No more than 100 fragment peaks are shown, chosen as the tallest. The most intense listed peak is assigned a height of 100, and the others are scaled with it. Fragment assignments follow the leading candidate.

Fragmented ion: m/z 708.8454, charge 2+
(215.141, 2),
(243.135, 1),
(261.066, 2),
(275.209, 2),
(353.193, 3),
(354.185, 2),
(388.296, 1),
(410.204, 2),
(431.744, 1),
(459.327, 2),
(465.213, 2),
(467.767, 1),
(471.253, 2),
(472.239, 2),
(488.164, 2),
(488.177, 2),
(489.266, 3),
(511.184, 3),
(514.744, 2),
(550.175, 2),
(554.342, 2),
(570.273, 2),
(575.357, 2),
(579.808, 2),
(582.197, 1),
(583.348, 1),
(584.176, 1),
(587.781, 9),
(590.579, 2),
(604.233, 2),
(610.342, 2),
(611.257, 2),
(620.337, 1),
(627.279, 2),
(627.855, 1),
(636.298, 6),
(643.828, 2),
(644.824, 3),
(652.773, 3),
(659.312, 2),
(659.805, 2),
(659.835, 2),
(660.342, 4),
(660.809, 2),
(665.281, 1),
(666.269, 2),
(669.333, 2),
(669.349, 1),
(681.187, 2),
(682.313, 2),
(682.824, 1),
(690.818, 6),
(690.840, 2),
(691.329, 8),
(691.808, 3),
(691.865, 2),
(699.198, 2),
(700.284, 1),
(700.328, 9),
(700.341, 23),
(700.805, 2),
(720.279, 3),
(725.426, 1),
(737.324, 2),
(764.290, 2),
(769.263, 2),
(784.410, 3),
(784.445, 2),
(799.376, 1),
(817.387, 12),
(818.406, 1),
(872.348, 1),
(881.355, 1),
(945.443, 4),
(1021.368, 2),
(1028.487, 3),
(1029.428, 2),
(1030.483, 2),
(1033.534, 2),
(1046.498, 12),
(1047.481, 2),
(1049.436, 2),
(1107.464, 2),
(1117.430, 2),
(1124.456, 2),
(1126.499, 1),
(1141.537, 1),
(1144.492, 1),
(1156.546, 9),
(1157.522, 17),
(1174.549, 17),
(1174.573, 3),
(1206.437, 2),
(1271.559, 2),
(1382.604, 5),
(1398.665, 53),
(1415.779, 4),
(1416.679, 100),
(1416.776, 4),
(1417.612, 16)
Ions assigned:
275.21 → y2 +KK
388.30 → y3 +L
459.33 → y4 +A
817.39 → y6 +Y(+79.97)D
945.44 → y7 +Q
1046.50 → y8 +T
1174.55 → y9 +Q
587.78 → y9++
243.14 → b2 +EL
472.24 → b4 +QT
799.38 → y6-H2O
1028.49 → y8-H2O
514.74 → y8-H2O++
1156.55 → y9-H2O
1157.52 → y9-NH3
1124.46 → b9-H2O
627.28 → b10-NH3++
215.14 → a2
700.33 → prec-NH3++
1416.68 → prec
Best candidate: ELQTQY(+79.97)DALKK
Confidence in the match: very strong
Error: +4.6 ppm
Explained intensity: 44%
Backbone bonds with an ion: 7 of 10
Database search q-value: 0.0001
Protein match: Unconventional myosin-XVIIIa (MYO18A, Q92614)
Measured neutral mass: 1415.676 Da

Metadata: The material is from Homo sapiens. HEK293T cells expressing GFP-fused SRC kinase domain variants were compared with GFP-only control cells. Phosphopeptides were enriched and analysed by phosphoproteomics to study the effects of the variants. The sample: strain: HEK293T; material: cell lysate; extract: TiO2 phosphopeptide enrichment. Proteolytic enzyme: trypsin.